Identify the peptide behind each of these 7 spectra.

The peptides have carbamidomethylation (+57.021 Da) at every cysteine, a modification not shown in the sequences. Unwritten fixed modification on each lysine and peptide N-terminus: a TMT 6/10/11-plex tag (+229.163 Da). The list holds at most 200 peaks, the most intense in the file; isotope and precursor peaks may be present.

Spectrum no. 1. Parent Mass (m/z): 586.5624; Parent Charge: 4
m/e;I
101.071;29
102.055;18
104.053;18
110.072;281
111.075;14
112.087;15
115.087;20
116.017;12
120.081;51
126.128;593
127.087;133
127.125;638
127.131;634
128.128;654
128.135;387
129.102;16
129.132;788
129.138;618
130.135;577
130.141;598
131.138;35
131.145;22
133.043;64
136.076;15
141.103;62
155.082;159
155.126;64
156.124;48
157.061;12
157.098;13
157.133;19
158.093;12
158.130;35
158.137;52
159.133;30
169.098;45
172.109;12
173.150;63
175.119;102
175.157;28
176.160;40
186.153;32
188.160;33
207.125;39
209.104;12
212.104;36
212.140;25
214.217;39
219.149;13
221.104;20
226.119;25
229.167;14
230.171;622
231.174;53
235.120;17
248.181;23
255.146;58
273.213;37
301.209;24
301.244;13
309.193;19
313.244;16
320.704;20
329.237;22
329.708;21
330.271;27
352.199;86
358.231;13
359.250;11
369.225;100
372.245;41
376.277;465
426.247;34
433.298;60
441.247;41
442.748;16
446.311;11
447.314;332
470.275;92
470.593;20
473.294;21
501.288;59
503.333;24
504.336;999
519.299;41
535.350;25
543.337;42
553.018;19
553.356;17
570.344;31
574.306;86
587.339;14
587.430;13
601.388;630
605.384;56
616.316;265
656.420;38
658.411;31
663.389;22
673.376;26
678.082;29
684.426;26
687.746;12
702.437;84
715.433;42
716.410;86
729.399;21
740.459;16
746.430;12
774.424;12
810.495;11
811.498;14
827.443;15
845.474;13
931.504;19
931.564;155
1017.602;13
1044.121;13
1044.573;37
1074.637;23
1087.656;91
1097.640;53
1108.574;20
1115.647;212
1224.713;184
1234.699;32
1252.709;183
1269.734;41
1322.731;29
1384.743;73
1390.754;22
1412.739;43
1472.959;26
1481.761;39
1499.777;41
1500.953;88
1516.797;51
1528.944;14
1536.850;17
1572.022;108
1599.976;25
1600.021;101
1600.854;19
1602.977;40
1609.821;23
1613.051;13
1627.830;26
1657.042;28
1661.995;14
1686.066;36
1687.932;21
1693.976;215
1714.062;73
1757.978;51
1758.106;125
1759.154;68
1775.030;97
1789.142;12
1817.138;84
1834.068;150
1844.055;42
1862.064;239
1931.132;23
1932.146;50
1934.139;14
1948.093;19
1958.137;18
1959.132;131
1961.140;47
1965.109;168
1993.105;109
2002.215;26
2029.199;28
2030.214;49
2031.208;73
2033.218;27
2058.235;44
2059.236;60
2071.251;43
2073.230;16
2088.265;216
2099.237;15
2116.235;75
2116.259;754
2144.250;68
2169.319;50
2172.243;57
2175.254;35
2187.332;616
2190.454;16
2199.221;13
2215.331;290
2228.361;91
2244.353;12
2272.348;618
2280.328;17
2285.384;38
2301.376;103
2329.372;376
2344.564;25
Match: QTDKPSHCSQFVTPPR, probability 90%
PTMs: only the fixed ones; Calculated monoisotopic mass: 2342.2207 Da; Intensity explained: 42%; Bonds covered: 11 of 15
Matched peaks: 101.071 imm Q | 110.072 imm H | 111.075 imm H isotope | 112.087 imm R-NH3 | 120.081 imm F | 126.128 reporter ion | 127.125 reporter ion | 127.131 reporter ion | 128.128 reporter ion | 128.135 reporter ion | 129.132 reporter ion | 129.138 reporter ion | 130.135 reporter ion | 130.141 reporter ion | 131.138 reporter ion | 131.145 reporter ion | 133.043 imm C(cam) | 158.093 y1-NH3 | 175.119 y1 | 230.171 whole tag | 231.174 whole tag isotope | 255.146 y2-NH3 | 352.199 y3-NH3 | 358.231 b1 | 369.225 y3 | 470.275 y4 | 574.306 b3 | 716.410 y6 | 827.443 y7-NH3 | 931.504 y8 | 931.564 b4 | 1087.656 a6 | 1097.640 b6-H2O | 1115.647 b6 | 1224.713 a7 | 1234.699 b7-H2O | 1252.709 b7 | 1384.743 a8 | 1412.739 b8 | 1481.761 b9-H2O | 1499.777 b9 | 1609.821 b10-H2O | 1627.830 b10

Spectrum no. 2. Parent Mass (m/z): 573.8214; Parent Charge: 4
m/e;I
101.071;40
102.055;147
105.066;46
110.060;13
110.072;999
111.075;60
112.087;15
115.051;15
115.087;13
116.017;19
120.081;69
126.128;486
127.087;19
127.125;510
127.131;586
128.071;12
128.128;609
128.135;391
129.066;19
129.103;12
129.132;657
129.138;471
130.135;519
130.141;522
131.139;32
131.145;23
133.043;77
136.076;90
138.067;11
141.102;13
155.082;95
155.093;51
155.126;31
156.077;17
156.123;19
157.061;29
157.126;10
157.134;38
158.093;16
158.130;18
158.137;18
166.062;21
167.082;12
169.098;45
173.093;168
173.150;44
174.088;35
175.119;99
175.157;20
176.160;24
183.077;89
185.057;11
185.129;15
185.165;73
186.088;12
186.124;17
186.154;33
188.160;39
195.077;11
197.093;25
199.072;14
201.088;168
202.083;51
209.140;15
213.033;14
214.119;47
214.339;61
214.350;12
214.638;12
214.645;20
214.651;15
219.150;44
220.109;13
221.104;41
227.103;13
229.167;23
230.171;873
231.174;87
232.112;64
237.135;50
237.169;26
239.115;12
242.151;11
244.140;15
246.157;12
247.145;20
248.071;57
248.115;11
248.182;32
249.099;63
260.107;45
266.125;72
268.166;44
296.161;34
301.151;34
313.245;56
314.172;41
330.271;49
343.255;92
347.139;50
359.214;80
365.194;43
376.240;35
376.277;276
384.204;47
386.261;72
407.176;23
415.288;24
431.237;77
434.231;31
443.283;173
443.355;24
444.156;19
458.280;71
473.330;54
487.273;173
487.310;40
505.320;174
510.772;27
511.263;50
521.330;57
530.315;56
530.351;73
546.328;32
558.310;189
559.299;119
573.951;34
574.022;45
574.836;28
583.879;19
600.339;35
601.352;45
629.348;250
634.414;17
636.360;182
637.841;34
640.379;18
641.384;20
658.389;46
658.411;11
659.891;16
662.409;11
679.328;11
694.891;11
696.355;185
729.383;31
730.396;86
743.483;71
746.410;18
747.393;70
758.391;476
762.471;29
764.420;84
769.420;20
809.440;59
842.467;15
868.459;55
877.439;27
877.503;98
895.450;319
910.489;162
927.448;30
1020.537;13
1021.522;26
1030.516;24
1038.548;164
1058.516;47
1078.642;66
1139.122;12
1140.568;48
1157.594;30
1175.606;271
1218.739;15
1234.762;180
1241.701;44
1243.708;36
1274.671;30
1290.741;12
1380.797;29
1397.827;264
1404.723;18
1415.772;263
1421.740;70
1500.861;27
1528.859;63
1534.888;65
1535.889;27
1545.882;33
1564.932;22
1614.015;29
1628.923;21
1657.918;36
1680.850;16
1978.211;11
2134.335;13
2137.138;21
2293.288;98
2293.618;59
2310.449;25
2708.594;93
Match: EQAAEHYKLQMEK, probability 99%
PTMs: only the fixed ones; Calculated monoisotopic mass: 2291.2552 Da; Intensity explained: 67%; Bonds covered: 12 of 12
Matched peaks: 101.071 imm Q | 102.055 imm E | 110.072 imm H | 111.075 imm H isotope | 126.128 reporter ion | 127.125 reporter ion | 127.131 reporter ion | 128.128 reporter ion | 128.135 reporter ion | 129.132 reporter ion | 129.138 reporter ion | 130.135 reporter ion | 130.141 reporter ion | 131.139 reporter ion | 131.145 reporter ion | 136.076 imm Y | 173.093 AE-CO internal | 183.077 AE-H2O internal | 201.088 AE internal | 230.171 whole tag | 231.174 whole tag isotope | 232.112 QM-CO internal | 242.151 LQ internal | 260.107 QM internal | 359.214 b1 | 376.277 y1 | 487.273 b2 | 487.310 y2-H2O | 505.320 y2 | 521.330 YK internal | 530.315 a3 | 558.310 b3 | 601.352 a4 | 629.348 b4 | 634.414 YKL internal | 636.360 y3 | 658.389 HYK internal | 730.396 a5 | 746.410 y4-H2O | 747.393 y4-NH3 | 758.391 b5 | 762.471 YKLQ internal | 764.420 y4 | 877.439 b6-H2O | 877.503 y5 | 895.450 b6 | 1030.516 a7 | 1058.516 b7 | 1234.762 y6 | 1380.797 y7-NH3 | 1397.827 y7 | 1415.772 b8 | 1500.861 a9 | 1528.859 b9 | 1534.888 y8 | 1535.889 y8 isotope

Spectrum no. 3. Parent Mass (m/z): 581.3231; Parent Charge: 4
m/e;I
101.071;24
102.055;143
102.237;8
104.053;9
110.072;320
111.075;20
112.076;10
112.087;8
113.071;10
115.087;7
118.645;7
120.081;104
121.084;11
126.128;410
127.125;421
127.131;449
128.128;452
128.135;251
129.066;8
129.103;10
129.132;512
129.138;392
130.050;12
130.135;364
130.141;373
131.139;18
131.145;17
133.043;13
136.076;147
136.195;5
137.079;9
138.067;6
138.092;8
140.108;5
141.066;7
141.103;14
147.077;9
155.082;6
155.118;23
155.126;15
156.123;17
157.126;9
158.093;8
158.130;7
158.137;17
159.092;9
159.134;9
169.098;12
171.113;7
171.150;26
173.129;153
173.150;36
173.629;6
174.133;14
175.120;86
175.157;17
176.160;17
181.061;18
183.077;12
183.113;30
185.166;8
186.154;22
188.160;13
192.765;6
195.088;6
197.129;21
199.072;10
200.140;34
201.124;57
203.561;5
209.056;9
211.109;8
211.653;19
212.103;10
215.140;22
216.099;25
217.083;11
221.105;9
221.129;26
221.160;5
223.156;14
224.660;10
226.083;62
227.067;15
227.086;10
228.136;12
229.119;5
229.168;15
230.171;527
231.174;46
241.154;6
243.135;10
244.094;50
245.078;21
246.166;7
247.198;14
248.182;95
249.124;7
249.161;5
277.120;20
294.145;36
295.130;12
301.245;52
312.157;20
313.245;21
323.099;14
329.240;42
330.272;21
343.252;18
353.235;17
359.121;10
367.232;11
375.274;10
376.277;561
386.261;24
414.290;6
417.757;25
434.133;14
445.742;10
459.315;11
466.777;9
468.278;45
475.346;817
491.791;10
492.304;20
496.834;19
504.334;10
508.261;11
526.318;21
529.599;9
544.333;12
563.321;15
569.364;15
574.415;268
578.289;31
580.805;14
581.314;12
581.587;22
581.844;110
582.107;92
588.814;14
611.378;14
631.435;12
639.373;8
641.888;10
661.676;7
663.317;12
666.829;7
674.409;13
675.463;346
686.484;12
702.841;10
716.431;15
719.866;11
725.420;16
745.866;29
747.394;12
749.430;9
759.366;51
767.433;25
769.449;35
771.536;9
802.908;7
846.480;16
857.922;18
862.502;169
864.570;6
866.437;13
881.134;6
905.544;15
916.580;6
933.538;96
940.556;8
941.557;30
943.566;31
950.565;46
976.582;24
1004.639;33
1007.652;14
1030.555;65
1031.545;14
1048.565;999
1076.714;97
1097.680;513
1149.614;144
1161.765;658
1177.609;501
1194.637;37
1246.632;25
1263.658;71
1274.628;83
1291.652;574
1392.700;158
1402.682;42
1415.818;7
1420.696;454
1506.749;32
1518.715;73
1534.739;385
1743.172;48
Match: RVTFEADENENITVVK, probability 99%
PTMs: only the fixed ones; Calculated monoisotopic mass: 2321.2633 Da; Intensity explained: 73%; Bonds covered: 12 of 15
Matched peaks: 102.055 imm E | 112.087 imm R-NH3 | 120.081 imm F | 121.084 imm F isotope | 126.128 reporter ion | 127.125 reporter ion | 127.131 reporter ion | 128.128 reporter ion | 128.135 reporter ion | 129.132 reporter ion | 129.138 reporter ion | 130.135 reporter ion | 130.141 reporter ion | 131.139 reporter ion | 131.145 reporter ion | 173.129 VT-CO internal | 174.133 VT-CO internal isotope | 183.113 VT-H2O internal | 197.129 IT-H2O internal | 200.140 NI-CO internal | 201.124 VT internal | 215.140 IT internal | 216.099 EN-CO internal | 217.083 DE-CO internal | 221.129 TF-CO internal | 226.083 EN-H2O internal | 227.067 DE-H2O internal | 227.086 EN-H2O internal isotope | 228.136 NI internal | 230.171 whole tag | 231.174 whole tag isotope | 244.094 EN internal | 245.078 DE internal | 249.124 TF internal | 277.120 FE internal | 359.121 DEN internal | 367.232 b4^2+ | 376.277 y1 | 386.261 y5-NH3^2+ | 475.346 y2 | 569.364 b3-NH3 | 574.415 y3 | 675.463 y4 | 716.431 b4-NH3 | 759.366 b11-NH3^2+ | 862.502 b5 | 905.544 a6 | 933.538 b6 | 1030.555 b7-H2O | 1031.545 b7-NH3 | 1048.565 b7 | 1149.614 a8 | 1177.609 b8 | 1263.658 a9 | 1274.628 b9-NH3 | 1291.652 b9 | 1392.700 a10 | 1402.682 b10-H2O | 1420.696 b10 | 1506.749 a11 | 1534.739 b11

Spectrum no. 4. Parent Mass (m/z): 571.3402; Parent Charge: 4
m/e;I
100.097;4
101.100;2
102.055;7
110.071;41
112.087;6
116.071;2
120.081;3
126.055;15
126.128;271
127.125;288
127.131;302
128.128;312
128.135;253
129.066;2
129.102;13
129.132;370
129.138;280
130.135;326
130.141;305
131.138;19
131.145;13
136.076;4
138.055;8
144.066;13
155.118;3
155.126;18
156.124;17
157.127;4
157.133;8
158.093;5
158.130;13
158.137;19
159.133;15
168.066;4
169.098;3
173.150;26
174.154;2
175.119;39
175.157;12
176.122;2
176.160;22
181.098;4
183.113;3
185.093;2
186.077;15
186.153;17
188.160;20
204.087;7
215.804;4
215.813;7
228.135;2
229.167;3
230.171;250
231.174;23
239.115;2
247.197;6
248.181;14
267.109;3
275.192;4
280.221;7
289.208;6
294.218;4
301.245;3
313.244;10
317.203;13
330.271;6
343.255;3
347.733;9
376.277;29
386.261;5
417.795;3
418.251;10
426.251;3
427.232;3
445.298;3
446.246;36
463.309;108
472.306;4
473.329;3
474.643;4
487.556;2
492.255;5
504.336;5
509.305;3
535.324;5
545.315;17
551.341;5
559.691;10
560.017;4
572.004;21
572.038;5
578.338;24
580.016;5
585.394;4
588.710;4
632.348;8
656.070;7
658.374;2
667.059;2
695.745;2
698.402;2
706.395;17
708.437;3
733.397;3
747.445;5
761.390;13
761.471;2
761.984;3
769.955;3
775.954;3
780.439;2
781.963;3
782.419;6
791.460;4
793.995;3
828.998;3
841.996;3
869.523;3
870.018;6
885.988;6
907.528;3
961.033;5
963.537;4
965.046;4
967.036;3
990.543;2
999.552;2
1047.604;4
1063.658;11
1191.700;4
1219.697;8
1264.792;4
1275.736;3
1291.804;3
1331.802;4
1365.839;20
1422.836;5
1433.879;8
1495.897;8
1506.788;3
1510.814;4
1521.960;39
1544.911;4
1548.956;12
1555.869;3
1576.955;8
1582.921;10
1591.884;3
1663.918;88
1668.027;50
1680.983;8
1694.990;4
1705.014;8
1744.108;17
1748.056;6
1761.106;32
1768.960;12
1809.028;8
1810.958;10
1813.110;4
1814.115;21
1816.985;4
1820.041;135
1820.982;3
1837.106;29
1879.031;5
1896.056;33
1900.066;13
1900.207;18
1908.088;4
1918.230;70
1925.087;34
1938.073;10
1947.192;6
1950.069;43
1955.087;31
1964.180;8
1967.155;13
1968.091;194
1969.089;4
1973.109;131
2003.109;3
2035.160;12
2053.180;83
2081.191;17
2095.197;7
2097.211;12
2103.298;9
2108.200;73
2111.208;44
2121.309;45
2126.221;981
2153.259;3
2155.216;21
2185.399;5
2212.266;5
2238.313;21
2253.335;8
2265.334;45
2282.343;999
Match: SEVSETKKQDSK, probability 90%
PTMs: only the fixed ones; Calculated monoisotopic mass: 2281.3301 Da; Intensity explained: 60%; Bonds covered: 10 of 11
Matched peaks: 102.055 imm E | 126.128 reporter ion | 127.125 reporter ion | 127.131 reporter ion | 128.128 reporter ion | 128.135 reporter ion | 129.132 reporter ion | 129.138 reporter ion | 130.135 reporter ion | 130.141 reporter ion | 131.138 reporter ion | 131.145 reporter ion | 230.171 whole tag | 231.174 whole tag isotope | 289.208 a1 | 317.203 b1 | 376.277 y1 | 418.251 a2 | 445.298 y2-H2O | 446.246 b2 | 463.309 y2 | 545.315 b3 | 578.338 y3 | 580.016 y9^3+ | 632.348 b4 | 706.395 y4 | 733.397 a5 | 761.390 b5 | 869.523 y9^2+ | 870.018 y9^2+ isotope | 1063.658 y5 | 1191.700 a7 | 1219.697 b7 | 1521.960 y7 | 1548.956 a8 | 1576.955 b8 | 1705.014 b9 | 1820.041 b10 | 1837.106 y10 | 2282.343 prec

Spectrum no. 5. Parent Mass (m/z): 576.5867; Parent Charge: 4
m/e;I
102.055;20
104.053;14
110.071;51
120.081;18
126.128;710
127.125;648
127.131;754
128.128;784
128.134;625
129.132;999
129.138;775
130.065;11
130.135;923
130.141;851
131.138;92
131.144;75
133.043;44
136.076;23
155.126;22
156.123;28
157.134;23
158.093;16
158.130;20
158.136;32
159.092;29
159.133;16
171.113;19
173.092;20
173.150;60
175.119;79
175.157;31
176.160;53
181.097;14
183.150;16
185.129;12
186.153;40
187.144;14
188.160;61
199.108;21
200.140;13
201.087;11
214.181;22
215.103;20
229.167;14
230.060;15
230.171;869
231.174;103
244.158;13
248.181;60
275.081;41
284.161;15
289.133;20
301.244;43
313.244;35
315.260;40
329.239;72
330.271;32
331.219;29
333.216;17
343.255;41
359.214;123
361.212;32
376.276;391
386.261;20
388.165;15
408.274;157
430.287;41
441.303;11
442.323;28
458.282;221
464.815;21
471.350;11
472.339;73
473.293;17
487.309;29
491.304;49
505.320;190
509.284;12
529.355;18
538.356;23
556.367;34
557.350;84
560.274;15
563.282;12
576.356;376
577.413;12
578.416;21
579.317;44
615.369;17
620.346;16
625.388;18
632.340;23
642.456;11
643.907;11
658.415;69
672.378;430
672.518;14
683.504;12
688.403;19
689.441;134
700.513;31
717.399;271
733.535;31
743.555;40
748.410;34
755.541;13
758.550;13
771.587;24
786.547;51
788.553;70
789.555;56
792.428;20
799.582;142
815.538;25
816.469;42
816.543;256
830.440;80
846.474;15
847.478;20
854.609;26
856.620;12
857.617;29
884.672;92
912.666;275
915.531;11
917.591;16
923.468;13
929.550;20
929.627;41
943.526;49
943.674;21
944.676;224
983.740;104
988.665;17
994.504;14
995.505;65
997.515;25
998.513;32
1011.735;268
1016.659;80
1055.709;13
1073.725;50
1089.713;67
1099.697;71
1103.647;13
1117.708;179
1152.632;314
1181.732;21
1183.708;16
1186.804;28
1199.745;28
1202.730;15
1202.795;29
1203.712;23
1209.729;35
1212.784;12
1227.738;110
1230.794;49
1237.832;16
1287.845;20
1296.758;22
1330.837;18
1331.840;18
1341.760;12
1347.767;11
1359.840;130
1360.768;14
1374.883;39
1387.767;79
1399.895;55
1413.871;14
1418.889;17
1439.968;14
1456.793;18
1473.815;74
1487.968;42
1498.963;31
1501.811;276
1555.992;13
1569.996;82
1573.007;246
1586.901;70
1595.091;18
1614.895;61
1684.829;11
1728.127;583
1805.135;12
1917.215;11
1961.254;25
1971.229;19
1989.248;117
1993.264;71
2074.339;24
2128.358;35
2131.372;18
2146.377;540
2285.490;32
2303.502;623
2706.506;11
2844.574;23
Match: EVVDPTKCNLLAEK, probability 99%
PTMs: only the fixed ones; Calculated monoisotopic mass: 2302.3175 Da; Intensity explained: 55%; Bonds covered: 10 of 13
Matched peaks: 102.055 imm E | 126.128 reporter ion | 127.125 reporter ion | 127.131 reporter ion | 128.128 reporter ion | 128.134 reporter ion | 129.132 reporter ion | 129.138 reporter ion | 130.135 reporter ion | 130.141 reporter ion | 131.138 reporter ion | 131.144 reporter ion | 133.043 imm C(cam) | 230.171 whole tag | 231.174 whole tag isotope | 244.158 y2-H2O^2+ | 331.219 a1 | 359.214 b1 | 376.276 y1 | 388.165 CNL internal | 430.287 a2 | 458.282 b2 | 487.309 y2-H2O | 505.320 y2 | 529.355 a3 | 538.356 PTK-H2O internal | 556.367 PTK internal | 557.350 b3 | 632.340 KCN internal | 672.378 b4 | 689.441 y4 | 830.440 PTKCN internal | 943.526 PTKCNL internal | 1199.745 a7 | 1209.729 b7-H2O | 1227.738 b7 | 1387.767 b8 | 1473.815 a9 | 1501.811 b9 | 1586.901 a10 | 1614.895 b10

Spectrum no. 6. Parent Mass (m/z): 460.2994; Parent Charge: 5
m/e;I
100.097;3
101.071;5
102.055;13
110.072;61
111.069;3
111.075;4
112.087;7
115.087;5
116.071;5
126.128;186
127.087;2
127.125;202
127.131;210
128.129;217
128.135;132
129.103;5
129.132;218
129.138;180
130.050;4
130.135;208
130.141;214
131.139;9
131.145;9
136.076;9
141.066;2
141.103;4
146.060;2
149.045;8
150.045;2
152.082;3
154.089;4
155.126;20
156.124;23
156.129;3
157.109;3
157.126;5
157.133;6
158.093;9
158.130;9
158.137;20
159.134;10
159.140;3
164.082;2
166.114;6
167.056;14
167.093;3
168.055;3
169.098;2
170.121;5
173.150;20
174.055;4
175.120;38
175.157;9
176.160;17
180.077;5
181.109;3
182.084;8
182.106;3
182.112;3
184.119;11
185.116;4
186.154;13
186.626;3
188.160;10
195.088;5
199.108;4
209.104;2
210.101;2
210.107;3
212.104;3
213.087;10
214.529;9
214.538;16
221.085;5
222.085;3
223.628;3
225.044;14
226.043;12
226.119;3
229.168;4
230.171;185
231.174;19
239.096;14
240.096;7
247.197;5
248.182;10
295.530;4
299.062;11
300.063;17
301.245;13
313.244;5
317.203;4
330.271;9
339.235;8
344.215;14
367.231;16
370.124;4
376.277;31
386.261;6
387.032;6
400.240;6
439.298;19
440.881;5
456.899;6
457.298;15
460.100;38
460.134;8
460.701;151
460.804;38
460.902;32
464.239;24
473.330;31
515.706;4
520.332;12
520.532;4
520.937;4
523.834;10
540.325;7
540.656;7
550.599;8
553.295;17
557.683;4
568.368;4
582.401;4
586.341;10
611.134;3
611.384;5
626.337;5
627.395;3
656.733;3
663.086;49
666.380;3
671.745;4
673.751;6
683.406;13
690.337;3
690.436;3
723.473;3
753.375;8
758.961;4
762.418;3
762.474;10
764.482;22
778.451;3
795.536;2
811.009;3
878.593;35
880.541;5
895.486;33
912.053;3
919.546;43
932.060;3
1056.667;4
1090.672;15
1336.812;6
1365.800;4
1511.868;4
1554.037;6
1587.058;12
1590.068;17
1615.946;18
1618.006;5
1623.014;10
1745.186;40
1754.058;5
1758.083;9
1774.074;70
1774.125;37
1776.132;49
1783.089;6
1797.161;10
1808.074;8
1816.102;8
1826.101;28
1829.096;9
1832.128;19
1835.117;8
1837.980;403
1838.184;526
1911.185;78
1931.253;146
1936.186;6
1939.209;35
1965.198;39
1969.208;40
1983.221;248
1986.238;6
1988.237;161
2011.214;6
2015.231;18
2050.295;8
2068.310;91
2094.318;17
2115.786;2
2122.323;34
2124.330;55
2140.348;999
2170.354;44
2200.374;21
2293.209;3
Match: HGEAEKKKPK, probability 90%
PTMs: only the fixed ones; Calculated monoisotopic mass: 2296.4605 Da; Intensity explained: 35%; Bonds covered: 5 of 9
Matched peaks: 102.055 imm E | 110.072 imm H | 111.075 imm H isotope | 126.128 reporter ion | 127.125 reporter ion | 127.131 reporter ion | 128.129 reporter ion | 128.135 reporter ion | 129.132 reporter ion | 129.138 reporter ion | 130.135 reporter ion | 130.141 reporter ion | 131.139 reporter ion | 131.145 reporter ion | 184.119 b1^2+ | 230.171 whole tag | 231.174 whole tag isotope | 339.235 a1 | 367.231 b1 | 376.277 y1 | 456.899 prec-NH3^5+ | 473.330 y2 | 515.706 y5^3+ | 553.295 b3 | 582.401 y7^3+ | 753.375 b5 | 1745.186 y7 | 1931.253 y9

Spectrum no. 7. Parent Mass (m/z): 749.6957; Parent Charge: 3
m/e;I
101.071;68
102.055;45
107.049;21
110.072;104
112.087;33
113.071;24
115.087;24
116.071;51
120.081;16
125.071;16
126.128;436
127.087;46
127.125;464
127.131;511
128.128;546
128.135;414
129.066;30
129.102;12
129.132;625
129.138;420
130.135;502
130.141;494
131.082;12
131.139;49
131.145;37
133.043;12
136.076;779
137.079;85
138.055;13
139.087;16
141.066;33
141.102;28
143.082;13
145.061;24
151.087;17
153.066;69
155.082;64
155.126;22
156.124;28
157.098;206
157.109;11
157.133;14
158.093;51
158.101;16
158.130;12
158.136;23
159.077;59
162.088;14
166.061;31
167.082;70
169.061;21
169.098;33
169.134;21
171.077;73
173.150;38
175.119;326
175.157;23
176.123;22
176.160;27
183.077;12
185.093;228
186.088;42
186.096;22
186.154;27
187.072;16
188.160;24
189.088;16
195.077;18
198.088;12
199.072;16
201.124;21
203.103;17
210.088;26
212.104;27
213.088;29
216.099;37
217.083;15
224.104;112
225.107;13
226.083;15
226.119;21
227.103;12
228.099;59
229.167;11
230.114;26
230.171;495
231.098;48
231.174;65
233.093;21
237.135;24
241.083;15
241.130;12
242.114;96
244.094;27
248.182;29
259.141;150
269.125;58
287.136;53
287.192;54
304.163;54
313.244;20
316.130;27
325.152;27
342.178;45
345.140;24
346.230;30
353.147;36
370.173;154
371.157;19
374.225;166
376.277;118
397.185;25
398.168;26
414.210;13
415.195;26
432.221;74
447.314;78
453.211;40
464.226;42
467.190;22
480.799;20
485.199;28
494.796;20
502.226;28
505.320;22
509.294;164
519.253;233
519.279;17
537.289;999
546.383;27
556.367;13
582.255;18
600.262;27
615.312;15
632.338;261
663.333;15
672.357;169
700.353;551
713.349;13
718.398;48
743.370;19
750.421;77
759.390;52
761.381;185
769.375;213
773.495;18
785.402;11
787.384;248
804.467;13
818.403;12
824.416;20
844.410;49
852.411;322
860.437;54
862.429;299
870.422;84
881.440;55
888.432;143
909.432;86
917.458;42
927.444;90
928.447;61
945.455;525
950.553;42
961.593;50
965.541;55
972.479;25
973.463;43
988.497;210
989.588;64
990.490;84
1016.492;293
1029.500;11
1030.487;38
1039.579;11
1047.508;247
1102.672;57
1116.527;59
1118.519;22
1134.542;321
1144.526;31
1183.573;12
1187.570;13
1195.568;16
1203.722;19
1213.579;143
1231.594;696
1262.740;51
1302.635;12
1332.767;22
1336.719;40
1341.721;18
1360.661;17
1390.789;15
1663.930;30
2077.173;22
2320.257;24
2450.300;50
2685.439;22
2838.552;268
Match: GSYYSTGAPSGQTELSQER, probability 99%
PTMs: only the fixed ones; Calculated monoisotopic mass: 2246.0654 Da; Intensity explained: 80%; Bonds covered: 18 of 18
Matched peaks: 101.071 imm Q | 102.055 imm E | 112.087 imm R-NH3 | 126.128 reporter ion | 127.125 reporter ion | 127.131 reporter ion | 128.128 reporter ion | 128.135 reporter ion | 129.066 GA internal | 129.132 reporter ion | 129.138 reporter ion | 130.135 reporter ion | 130.141 reporter ion | 131.082 TG-CO internal | 131.139 reporter ion | 131.145 reporter ion | 136.076 imm Y | 137.079 imm Y isotope | 141.066 TG-H2O internal | 141.102 AP-CO internal | 145.061 SG internal | 157.098 PS-CO internal | 157.109 y1-H2O | 158.093 y1-NH3 | 159.077 TG internal | 167.082 PS-H2O internal | 169.098 AP internal | 171.077 ST-H2O internal | 175.119 y1 | 176.123 y1 isotope | 185.093 PS internal | 186.088 GQ internal | 186.096 PS internal isotope | 189.088 ST internal | 198.088 SQ-H2O internal | 201.124 LS internal | 203.103 TE-CO internal | 212.104 QT-H2O internal | 213.088 TE-H2O internal | 216.099 SQ internal | 224.104 PSG-H2O internal | 225.107 PSG-H2O internal isotope | 226.119 GAP internal | 230.114 QT internal | 230.171 whole tag | 231.098 TE internal | 231.174 whole tag isotope | 242.114 PSG internal | 287.136 y2-NH3 | 287.192 b1 | 304.163 y2 | 345.140 SQE internal | 346.230 a2 | 370.173 PSGQ internal | 374.225 b2 | 414.210 y3-H2O | 415.195 y3-NH3 | 432.221 y3 | 502.226 y4-NH3 | 509.294 a3 | 519.253 y4 | 519.279 b3-H2O | 537.289 b3 | 600.262 PSGQTE internal | 615.312 y5-NH3 | 632.338 y5 | 672.357 a4 | 700.353 b4 | 743.370 y6-H2O | 759.390 a5 | 761.381 y6 | 769.375 b5-H2O | 787.384 b5 | 844.410 y7-H2O | 860.437 a6 | 862.429 y7 | 870.422 b6-H2O | 888.432 b6 | 917.458 a7 | 927.444 b7-H2O | 928.447 b7-H2O isotope | 945.455 b7 | 972.479 y8-H2O | 973.463 y8-NH3 | 988.497 a8 | 990.490 y8 | 1016.492 b8 | 1029.500 y9-H2O | 1030.487 y9-NH3 | 1047.508 y9 | 1116.527 y10-H2O | 1134.542 y10 | 1213.579 y11-H2O | 1231.594 y11 | 1302.635 y12

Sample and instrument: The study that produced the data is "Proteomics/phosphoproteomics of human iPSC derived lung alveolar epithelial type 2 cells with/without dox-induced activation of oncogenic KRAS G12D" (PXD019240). The analysed material came from Homo sapiens. The sample was digested using trypsin. The measurements were made on Q Exactive HF-X. Note that fragments of known charge are reported as if singly charged.